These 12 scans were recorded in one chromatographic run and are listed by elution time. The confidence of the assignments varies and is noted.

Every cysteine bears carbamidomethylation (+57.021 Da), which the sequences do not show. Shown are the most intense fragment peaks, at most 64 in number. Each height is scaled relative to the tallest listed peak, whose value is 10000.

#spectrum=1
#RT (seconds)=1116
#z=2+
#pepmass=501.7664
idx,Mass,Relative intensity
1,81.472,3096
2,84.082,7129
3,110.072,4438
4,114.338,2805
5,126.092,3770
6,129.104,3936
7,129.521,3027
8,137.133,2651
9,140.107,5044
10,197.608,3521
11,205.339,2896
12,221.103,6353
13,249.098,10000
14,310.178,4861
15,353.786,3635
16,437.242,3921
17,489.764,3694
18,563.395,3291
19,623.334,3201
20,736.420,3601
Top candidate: EHIEK(+56.03)YK
How sure: fairly high, 90%
Other possibilities: nothing close
Error: +0.1 ppm
Protein's organism: Mus musculus
Fragment ions: y2 +YK at 310.178 | y4 +EK(+56.03) at 623.334 | y5 +I at 736.420 | y6^2 +H at 437.242 | y1-H2O at 129.104 | b2-H2O at 249.098 | imm. K-NH3 at 84.082 | imm. H at 110.072

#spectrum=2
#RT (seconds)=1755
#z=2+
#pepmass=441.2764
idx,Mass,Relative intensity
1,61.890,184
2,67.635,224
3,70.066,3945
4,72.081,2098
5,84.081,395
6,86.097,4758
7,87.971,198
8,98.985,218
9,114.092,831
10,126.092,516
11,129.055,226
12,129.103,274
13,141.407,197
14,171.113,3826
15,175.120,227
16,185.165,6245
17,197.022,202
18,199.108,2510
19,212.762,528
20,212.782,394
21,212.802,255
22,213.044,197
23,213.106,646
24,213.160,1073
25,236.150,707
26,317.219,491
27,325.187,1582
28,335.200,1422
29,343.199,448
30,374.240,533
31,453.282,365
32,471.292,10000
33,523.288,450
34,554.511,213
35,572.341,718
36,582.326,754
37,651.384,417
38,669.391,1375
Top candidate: LVPTPGK(+42.01)K
How sure: fairly high, 95%
Other possibilities: nothing close
Error: +0.0 ppm
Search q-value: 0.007
Protein's organism: Mus musculus
Cleavage: one end was not made by the enzyme
Fragment ions: y2 +K(+42.01)K at 317.219 | y3 +G at 374.240 | y4 +P at 471.292 | y4^2 at 236.150 | y5 +T at 572.341 | y6 +P at 669.391 | y6^2 at 335.200 | b2 +LV at 213.160 | y1-H2O at 129.103 | y4-H2O at 453.282 | y6-H2O at 651.384 | a2 at 185.165 | int PT-CO at 171.113 | int PT at 199.108 | int PGK(+42.01) at 325.187 | int PTPGK(+42.01) at 523.288 | imm. P at 70.066 | imm. V at 72.081 | imm. K-NH3 at 84.081 | imm. L/I at 86.097 | imm. K(ac)-NH3 at 126.092

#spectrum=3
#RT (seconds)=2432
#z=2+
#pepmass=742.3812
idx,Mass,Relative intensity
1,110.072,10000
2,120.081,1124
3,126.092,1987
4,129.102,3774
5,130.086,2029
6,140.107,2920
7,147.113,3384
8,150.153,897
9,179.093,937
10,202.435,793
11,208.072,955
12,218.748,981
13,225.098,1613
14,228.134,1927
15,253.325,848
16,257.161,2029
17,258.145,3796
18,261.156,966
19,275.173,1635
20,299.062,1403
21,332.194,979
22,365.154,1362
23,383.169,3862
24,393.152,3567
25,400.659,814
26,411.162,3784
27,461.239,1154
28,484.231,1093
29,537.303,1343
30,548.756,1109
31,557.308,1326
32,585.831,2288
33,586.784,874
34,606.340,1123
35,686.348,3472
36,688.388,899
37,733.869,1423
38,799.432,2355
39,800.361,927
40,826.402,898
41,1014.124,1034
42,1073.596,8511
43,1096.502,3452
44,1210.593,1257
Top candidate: DASHPQFK(+56.03)EIQK
How sure: low, 40%
Other possibilities: nothing close
Fragment ions: y1 +K at 147.113 | y2 +Q at 275.173 | y8 at 1073.596 | y8^2 at 537.303 | b4 at 411.162 | b8^2 at 484.231 | b9 +E at 1096.502 | b9^2 at 548.756 | y1-H2O at 129.102 | y1-NH3 at 130.086 | y2-H2O at 257.161 | y2-NH3 at 258.145 | b4-H2O at 393.152 | b7-H2O^2 at 383.169 | precursor-NH3^2 at 733.869 | int SH at 225.098 | int FK(+56.03) at 332.194 | int FK(+56.03)E at 461.239 | int PQFK(+56.03) at 557.308 | int PQFK(+56.03)E at 686.348 | int PQFK(+56.03)EI at 799.432 | imm. H at 110.072 | imm. F at 120.081

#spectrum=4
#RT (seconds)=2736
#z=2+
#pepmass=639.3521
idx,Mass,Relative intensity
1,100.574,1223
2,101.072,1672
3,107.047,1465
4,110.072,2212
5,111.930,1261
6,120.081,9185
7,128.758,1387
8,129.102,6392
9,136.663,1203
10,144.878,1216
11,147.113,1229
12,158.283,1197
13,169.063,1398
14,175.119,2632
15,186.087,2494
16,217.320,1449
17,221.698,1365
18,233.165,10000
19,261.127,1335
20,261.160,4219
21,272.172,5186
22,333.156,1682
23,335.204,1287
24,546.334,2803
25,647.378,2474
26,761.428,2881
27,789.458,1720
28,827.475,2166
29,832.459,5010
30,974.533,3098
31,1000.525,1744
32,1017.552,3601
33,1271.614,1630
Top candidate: IFGQANTSLK(+43.01)R
How sure: fairly high, 90%
Other possibilities: nothing close
Error: +0.7 ppm
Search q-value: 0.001
Protein's organism: Mus musculus
Fragment ions: y1 +R at 175.119 | y4 +SLK(+43.01) at 546.334 | y5 +T at 647.378 | y6 +N at 761.428 | y7 +A at 832.459 | y9 +GQ at 1017.552 | b2 +IF at 261.160 | y9-NH3 at 1000.525 | a2 at 233.165 | int GQ at 186.087 | int FGQ at 333.156 | imm. Q at 101.072 | imm. F at 120.081

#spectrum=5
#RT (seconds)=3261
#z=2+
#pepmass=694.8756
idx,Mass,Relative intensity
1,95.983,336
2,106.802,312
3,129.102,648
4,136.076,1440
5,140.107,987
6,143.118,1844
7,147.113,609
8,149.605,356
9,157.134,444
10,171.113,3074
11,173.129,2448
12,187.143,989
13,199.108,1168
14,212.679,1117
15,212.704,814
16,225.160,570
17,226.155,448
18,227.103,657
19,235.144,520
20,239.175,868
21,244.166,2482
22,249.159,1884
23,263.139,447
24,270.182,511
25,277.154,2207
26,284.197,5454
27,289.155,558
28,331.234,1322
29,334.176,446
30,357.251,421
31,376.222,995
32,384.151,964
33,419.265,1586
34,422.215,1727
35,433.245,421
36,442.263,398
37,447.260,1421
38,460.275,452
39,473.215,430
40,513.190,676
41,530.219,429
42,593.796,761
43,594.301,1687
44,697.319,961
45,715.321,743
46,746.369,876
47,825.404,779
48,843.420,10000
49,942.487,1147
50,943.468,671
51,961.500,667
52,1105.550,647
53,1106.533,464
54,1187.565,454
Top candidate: AVLYVPGNDEK(+56.03)K
How sure: fairly high, 90%
Other possibilities: nothing close
Error: +1.4 ppm
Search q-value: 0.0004
Protein's organism: Mus musculus
Fragment ions: y1 +K at 147.113 | y2 +K(+56.03) at 331.234 | y3 +E at 460.275 | y6 +GND at 746.369 | y7 +P at 843.420 | y7^2 at 422.215 | y8 +V at 942.487 | y9 +Y at 1105.550 | b2 +AV at 171.113 | b3 +L at 284.197 | b4 +Y at 447.260 | y1-H2O at 129.102 | y3-H2O at 442.263 | y7-H2O at 825.404 | a2 at 143.118 | a4 at 419.265 | int YV-CO at 235.144 | int LY-CO at 249.159 | int YV at 263.139 | int LY at 277.154 | int VLY at 376.222 | int PGND at 384.151 | int PGNDE at 513.190 | int PGNDEK(+56.03) at 697.319 | imm. Y at 136.076

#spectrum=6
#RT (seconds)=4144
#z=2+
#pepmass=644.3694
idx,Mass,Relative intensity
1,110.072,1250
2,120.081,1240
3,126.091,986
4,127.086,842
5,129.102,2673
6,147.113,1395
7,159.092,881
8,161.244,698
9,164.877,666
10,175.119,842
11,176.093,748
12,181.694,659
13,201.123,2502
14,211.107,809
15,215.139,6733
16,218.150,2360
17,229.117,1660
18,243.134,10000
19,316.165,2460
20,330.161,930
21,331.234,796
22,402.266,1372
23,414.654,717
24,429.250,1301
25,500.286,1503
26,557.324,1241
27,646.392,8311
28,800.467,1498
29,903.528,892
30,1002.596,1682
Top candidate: IEVEK(+42.01)PFAIAK picked at isotope +1
How sure: medium, 80%
Other possibilities: (+42.01)-IEVEKPFAIAK picked at isotope +1, very low, 5%
Same sequence; the site is what is uncertain.
Protein's organism: Mus musculus
Fragment ions, assuming the first: y1 +K at 147.113 | y2 +A at 218.150 | y3 +I at 331.234 | y6 +PFA at 646.392 | b2 +IE at 243.134 | y1-H2O at 129.102 | y2-NH3 at 201.123 | a2 at 215.139 | int EV-H2O at 211.107 | int EV at 229.117 | int PFA at 316.165 | int PFAI at 429.250 | int PFAIA at 500.286 | imm. F at 120.081 | imm. K(ac)-NH3 at 126.091

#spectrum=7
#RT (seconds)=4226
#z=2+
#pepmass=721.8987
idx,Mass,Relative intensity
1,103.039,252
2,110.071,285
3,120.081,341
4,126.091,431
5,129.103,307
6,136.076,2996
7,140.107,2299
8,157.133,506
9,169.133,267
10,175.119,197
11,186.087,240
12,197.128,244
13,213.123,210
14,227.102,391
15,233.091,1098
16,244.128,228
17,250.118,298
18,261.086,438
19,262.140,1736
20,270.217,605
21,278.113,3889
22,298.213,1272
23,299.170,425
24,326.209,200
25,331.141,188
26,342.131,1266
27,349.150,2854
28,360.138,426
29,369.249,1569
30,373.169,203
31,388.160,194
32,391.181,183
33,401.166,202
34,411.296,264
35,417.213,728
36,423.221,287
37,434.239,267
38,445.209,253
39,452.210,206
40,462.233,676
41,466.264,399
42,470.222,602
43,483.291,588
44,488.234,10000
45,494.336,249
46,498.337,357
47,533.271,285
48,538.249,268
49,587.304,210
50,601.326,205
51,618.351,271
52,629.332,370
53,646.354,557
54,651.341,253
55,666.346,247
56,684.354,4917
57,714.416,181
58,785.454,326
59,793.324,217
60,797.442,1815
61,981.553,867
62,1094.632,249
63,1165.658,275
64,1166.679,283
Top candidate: YNALK(+56.03)IPVPEDK
How sure: fairly high, 90%
Other possibilities: nothing close
Error: +0.8 ppm
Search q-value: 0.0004
Protein's organism: Mus musculus
Fragment ions: y2 +DK at 262.140 | y3 +E at 391.181 | y4 +P at 488.234 | y5 +V at 587.304 | y6 +P at 684.354 | y7 +I at 797.442 | y8 +K(+56.03) at 981.553 | y9 +L at 1094.632 | b2 +YN at 278.113 | b3 +A at 349.150 | b4 +L at 462.233 | b5 +K(+56.03) at 646.354 | y1-H2O at 129.103 | y2-H2O at 244.128 | y3-H2O at 373.169 | y4-H2O at 470.222 | y6-H2O at 666.346 | b2-NH3 at 261.086 | b3-H2O at 331.141 | b4-NH3 at 445.209 | b5-NH3 at 629.332 | a2 at 250.118 | a4 at 434.239 | int PV-CO at 169.133 | int NA at 186.087 | int PV at 197.128 | int PE at 227.102 | int LK(+56.03)-CO at 270.217 | int LK(+56.03) at 298.213 | int NAL at 299.170 | int PED at 342.131 | int ALK(+56.03) at 369.249 | int LK(+56.03)I at 411.296 | int PVPE at 423.221 | int NALK(+56.03) at 483.291 | int K(+56.03)IPV at 494.336 | int PVPED at 538.249 | imm. Y at 136.076

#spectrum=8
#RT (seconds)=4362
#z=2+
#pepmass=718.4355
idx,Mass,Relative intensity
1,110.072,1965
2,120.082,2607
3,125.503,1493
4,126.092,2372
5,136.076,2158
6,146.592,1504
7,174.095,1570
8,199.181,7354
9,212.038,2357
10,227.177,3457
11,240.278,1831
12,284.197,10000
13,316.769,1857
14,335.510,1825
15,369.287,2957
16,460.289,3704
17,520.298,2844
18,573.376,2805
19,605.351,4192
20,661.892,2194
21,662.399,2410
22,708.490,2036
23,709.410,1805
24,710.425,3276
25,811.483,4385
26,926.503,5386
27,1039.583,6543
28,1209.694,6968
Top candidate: ILGLLDTHLK(+56.03)TR
How sure: fairly high, 90%
Other possibilities: nothing close
Error: +0.4 ppm
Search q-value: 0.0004
Protein's organism: Mus musculus
Fragment ions: y3 +K(+56.03)TR at 460.289 | y4 +L at 573.376 | y5 +H at 710.425 | y6 +T at 811.483 | y7 +D at 926.503 | y8 +L at 1039.583 | y8^2 at 520.298 | y10 +GL at 1209.694 | y10^2 at 605.351 | y11^2 +L at 661.892 | b2 +IL at 227.177 | b3 +G at 284.197 | a2 at 199.181 | imm. H at 110.072 | y11^2 isotope at 662.399

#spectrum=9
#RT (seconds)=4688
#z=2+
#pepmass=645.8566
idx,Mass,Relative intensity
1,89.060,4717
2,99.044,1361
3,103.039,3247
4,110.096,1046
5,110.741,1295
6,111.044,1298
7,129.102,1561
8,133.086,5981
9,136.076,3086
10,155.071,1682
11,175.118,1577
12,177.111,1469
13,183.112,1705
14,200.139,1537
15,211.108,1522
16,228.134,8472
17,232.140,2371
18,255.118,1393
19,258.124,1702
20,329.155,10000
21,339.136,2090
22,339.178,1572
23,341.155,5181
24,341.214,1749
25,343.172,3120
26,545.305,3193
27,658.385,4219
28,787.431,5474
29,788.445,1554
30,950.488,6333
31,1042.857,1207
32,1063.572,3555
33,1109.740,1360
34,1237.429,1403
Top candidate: LNLYELK(+56.03)EGR
How sure: fairly high, 90%
Other possibilities: nothing close
Error: +0.5 ppm
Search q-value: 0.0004
Protein's organism: Mus musculus
Fragment ions: y1 +R at 175.118 | y2 +G at 232.140 | y4 +K(+56.03)E at 545.305 | y5 +L at 658.385 | y6 +E at 787.431 | y7 +Y at 950.488 | y8 +L at 1063.572 | b2 +LN at 228.134 | b3 +L at 341.214 | y3-H2O at 343.172 | b2-NH3 at 211.108 | a2 at 200.139 | imm. Y at 136.076

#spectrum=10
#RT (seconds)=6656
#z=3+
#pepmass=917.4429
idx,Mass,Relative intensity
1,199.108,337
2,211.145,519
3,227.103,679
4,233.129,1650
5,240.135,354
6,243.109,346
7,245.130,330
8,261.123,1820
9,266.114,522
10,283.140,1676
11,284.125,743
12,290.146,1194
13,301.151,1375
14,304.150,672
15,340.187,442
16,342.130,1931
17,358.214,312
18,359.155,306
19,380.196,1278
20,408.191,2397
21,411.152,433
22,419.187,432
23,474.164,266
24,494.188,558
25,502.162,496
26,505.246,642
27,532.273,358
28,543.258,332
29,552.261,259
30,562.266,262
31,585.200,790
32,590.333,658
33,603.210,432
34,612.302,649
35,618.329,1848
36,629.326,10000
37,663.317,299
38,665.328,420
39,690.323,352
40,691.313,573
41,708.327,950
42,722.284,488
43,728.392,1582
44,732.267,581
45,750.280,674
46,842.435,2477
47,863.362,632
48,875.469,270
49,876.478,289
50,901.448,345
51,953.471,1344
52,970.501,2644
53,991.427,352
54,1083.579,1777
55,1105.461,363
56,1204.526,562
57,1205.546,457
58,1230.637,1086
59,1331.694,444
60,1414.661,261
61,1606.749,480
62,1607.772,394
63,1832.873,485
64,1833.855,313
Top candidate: EK(+42.01)PYFPIPEDCTFIQNVPLEDR picked at isotope +1
How sure: high, 99%
Other possibilities: nothing close
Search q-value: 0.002
Protein's organism: Mus musculus
Fragment ions: y2 +DR at 290.146 | y3 +E at 419.187 | y4 +L at 532.273 | y5 +P at 629.326 | y6 +V at 728.392 | y7 +N at 842.435 | y8 +Q at 970.501 | y9 +I at 1083.579 | y10 +F at 1230.637 | y11 +T at 1331.694 | y13 +DC at 1606.749 | b3^2 +EK(+42.01)P at 199.108 | y5-NH3 at 612.302 | y8-NH3 at 953.471 | int PI at 211.145 | int PE at 227.103 | int PY-CO at 233.129 | int QN at 243.109 | int FP at 245.130 | int PY at 261.123 | int IPE at 340.187 | int PED at 342.130 | int FPI at 358.214 | int PYF at 408.191 | int PEDC at 502.162 | int PYFP at 505.246 | int PEDCT at 603.210 | int PYFPI at 618.329 | int PEDCTF at 750.280

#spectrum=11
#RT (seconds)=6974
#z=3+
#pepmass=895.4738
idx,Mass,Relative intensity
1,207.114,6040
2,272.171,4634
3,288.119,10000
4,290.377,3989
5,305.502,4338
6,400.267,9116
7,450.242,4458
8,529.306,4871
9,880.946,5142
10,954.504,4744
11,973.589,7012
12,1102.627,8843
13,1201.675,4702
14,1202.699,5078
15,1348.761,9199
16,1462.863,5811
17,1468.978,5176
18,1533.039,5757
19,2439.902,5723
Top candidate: AYSEALAAFGNGALFVEK(+56.03)FIEKPR
How sure: low, 40%
Other possibilities: nothing close
Fragment ions: y2 +PR at 272.171 | y3 +K at 400.267 | y4 +E at 529.306 | y7 +K(+56.03)FI at 973.589 | y8 +E at 1102.627 | y9 +V at 1201.675 | y10 +F at 1348.761 | y16^2 at 954.504 | a2 at 207.114 | int SEA at 288.119

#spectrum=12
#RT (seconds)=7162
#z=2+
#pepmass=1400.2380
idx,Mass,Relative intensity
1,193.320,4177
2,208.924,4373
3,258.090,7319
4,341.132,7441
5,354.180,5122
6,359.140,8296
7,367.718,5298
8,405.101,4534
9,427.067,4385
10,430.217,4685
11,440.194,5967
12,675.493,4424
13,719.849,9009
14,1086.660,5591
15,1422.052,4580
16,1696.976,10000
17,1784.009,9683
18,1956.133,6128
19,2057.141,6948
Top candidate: GEVPCTVTTASPLDDAVLSELKTVLK(+56.03)
How sure: very low, 20%
Other possibilities: GEVPCTVTTASPLDDAVLSELK(+56.03)TVLK, very low, 20%
Same sequence; the site is what is uncertain.
Fragment ions, assuming the first: y9 at 1086.660 | y15 at 1696.976 | y16 +S at 1784.009 | y19 +TTA at 2057.141 | int PCT at 359.140

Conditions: Sample species: Mus musculus. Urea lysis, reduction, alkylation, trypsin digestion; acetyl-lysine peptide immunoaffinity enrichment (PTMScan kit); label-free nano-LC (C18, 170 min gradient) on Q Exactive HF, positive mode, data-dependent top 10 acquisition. Experimental condition: strain: 3T3-L1; material: differentiating adipocyte cells; extract: acetyl-lysine peptide immunoaffinity enrichment. The peptides come from proteins digested with trypsin. For these measurements the instrument was Q Exactive HF.